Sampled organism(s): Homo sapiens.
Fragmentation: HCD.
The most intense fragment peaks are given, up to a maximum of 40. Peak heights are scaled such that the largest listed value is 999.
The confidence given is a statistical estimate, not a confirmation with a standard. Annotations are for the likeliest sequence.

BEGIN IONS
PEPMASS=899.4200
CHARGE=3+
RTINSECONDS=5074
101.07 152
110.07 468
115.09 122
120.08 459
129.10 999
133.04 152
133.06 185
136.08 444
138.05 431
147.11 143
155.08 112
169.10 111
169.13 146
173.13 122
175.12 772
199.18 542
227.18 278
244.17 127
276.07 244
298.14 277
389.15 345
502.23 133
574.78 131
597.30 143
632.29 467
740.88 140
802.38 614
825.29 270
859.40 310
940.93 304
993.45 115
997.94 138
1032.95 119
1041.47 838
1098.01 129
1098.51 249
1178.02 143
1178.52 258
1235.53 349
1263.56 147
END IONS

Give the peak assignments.
175.12 (y_1 +R) | 574.78 (y_9²⁺) | 1263.56 (y_10 +D) | 632.29 (y_10²⁺) | 802.38 (y_13²⁺ +PKD) | 859.40 (y_14²⁺ +N) | 940.93 (y_15²⁺ +Y) | 997.94 (y_16²⁺ +N) | 1041.47 (y_17²⁺ +S) | 1098.01 (y_18²⁺ +L) | 1178.02 (y_19²⁺ +C[Carbamidomethyl]) | 1235.53 (y_20²⁺ +D) | 227.18 (b_2 +IL) | 502.23 (b_4 +DC[Carbamidomethyl]) | 1032.95 (y_17-NH3²⁺) | 597.30 (b_5-H2O) | 199.18 (a_2) | 276.07 (int. DC[Carbamidomethyl]) | 389.15 (int. LDC[Carbamidomethyl]) | 101.07 (immonium Q) | 133.04 (immonium C(cam)) | 136.08 (immonium Y) | 1098.51 (y_18²⁺ isotope) | 1178.52 (y_19²⁺ isotope)

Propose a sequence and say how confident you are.
ILDC[Carbamidomethyl]LSNYNPKDDREAQSIC[Carbamidomethyl]ER
P(correct): 99%
Alternative assignments: nothing close

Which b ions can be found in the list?
b2 and b4.

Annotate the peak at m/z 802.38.
m/z 802.38 corresponds to y_13²⁺, i.e. the last 13 residues (PKDDREAQSICER), charge 2+.